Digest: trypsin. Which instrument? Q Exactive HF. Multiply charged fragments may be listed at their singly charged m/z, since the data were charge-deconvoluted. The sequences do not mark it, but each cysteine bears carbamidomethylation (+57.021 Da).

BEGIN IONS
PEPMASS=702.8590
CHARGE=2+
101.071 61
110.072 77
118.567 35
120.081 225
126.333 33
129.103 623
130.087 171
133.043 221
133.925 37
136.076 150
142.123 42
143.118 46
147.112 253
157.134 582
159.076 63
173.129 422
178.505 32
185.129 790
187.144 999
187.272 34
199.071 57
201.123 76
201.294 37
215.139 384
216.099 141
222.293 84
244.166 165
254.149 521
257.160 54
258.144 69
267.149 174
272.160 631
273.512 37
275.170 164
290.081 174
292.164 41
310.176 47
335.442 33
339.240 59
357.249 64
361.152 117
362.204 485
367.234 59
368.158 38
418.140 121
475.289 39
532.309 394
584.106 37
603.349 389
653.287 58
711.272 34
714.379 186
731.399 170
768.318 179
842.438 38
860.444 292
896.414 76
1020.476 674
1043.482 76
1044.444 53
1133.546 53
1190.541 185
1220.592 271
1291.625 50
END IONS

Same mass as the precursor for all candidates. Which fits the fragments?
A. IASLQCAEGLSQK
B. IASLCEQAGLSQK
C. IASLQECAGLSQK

Candidate B. b and y ion matches: 11 for A, 14 for B and 12 for C.

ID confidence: confident, 99%
Peak annotations: 101.071 immonium Q, 129.103 y1-H2O, 130.087 y1-NH3, 133.043 immonium C(cam), 147.112 y1, 157.134 a2, 159.076 int(AS), 173.129 int(SL-CO), 185.129 b2, 201.123 int(SL), 216.099 int(SQ), 244.166 a3, 254.149 b3-H2O, 257.160 y2-H2O, 258.144 y2-NH3, 272.160 b3, 275.170 y2, 290.081 int(CE), 361.152 int(SLC), 362.204 y3, 367.234 b4-H2O, 418.140 int(CEQ), 475.289 y4, 532.309 y5, 603.349 y6, 714.379 y7-NH3, 731.399 y7, 842.438 y8-H2O, 860.444 y8, 1020.476 y9, 1133.546 y10, 1220.592 y11, 1291.625 y12